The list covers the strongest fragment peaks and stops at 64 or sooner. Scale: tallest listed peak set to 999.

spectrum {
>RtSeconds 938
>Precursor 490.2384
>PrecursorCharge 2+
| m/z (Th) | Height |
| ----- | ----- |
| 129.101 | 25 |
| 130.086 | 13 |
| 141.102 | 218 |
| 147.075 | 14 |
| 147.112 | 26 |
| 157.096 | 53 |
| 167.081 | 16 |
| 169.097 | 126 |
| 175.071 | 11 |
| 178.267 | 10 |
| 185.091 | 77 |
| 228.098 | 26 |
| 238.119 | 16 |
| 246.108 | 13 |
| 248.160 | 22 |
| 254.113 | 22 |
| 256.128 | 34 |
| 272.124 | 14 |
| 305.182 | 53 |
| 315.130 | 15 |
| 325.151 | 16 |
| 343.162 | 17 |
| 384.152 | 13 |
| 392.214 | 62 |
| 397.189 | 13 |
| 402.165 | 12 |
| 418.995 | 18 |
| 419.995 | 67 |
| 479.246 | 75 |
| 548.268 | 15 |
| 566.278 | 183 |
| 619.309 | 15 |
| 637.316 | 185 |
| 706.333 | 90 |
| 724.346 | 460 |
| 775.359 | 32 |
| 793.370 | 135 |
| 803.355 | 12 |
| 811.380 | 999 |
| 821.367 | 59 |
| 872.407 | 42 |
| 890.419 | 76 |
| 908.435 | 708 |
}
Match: APSSASSSGTK - 0.99
PTMs: none
Calculated monoisotopic mass: 978.4618 Da
Precursor error: +0.5 ppm
Intensity explained: 93%
Bonds covered: 10 of 10
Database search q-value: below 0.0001
Neutral mass: 978.462 Da
Ions assigned: 147.112 (y1 +K), 248.160 (y2 +T), 305.182 (y3 +G), 392.214 (y4 +S), 479.246 (y5 +S), 566.278 (y6 +S), 637.316 (y7 +A), 724.346 (y8 +S), 811.380 (y9 +S), 908.435 (y10 +P), 169.097 (b2 +AP), 256.128 (b3 +S), 343.162 (b4 +S), 129.101 (y1-18), 130.086 (y1-17), 548.268 (y6-18), 619.309 (y7-18), 706.333 (y8-18), 793.370 (y9-18), 397.189 (y9-18^2+), 890.419 (y10-18), 238.119 (b3-18), 325.151 (b4-18), 141.102 (a2), 147.075 (SS-28 internal), 157.096 (PS-28 internal), 167.081 (PS-18 internal), 175.071 (SS internal), 185.091 (PS internal), 228.098 (SSA-18 internal), 246.108 (SSA internal), 254.113 (PSS-18 internal), 272.124 (PSS internal)

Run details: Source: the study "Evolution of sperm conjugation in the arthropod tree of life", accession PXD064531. Recorded for this sample: organism: Cuerna striata; material: spermatostyles (pooled from several males); extract: SDS-PAGE gel slice, in-gel tryptic digest; fraction: gel slice 2. The protease here was trypsin. Run on Orbitrap Fusion Lumos.